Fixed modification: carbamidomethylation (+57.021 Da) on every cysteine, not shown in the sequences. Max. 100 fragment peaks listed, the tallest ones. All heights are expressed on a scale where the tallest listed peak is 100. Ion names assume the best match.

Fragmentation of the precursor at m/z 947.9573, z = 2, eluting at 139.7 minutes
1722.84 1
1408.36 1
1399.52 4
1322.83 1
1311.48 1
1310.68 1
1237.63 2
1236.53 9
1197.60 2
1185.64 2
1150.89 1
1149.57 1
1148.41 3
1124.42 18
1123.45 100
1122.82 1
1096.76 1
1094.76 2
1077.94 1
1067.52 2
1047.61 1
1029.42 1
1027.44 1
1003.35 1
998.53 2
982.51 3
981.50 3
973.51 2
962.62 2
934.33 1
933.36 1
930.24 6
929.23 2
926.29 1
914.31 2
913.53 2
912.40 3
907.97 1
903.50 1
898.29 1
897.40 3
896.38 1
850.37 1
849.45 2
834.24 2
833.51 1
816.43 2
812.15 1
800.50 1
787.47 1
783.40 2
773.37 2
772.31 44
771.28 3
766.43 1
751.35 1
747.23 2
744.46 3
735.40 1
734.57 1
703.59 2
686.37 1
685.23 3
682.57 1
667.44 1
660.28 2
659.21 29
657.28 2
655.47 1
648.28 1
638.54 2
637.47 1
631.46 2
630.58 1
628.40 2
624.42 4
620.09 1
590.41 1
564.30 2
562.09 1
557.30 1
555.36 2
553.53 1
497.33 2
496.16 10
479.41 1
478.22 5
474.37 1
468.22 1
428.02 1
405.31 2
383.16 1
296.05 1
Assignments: 624.42 (y5), 897.40 (y7), 1123.45 (y9), 1236.53 (y10), 659.21 (b6), 772.31 (b7), 998.53 (b9), 981.50 (b9-17), 744.46 (a7), 496.16 (y4 or b5), 660.28 (b6 13C), 773.37 (b7 13C), 898.29 (y7 13C), 1124.42 (y9 13C), 1237.63 (y10 13C)
Ranking:
- [Gln->pyro-Glu]-QPSSLYIPESWQSFSR	near certain, 99%
Modified residues: cyclisation to pyroglutamate on the N-terminus; Theoretical neutral mass: 1893.8897 Da; Mass error: +5.4 ppm; Cleavages seen: 4 of 15; Organism: Escherichia coli; Neutral mass: 1893.900 Da; Order not fixed by the main ion series: Q1-Y6, P8-E9, S10-W11, Q12-R16

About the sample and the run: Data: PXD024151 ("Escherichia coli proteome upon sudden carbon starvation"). The sample is from Escherichia coli. The sample: material: cells. The protein sample was treated with trypsin for digestion. For these measurements the instrument was LTQ Orbitrap Elite and fragmentation was done by CID. Fragment m/z values are accurate only to about 0.5.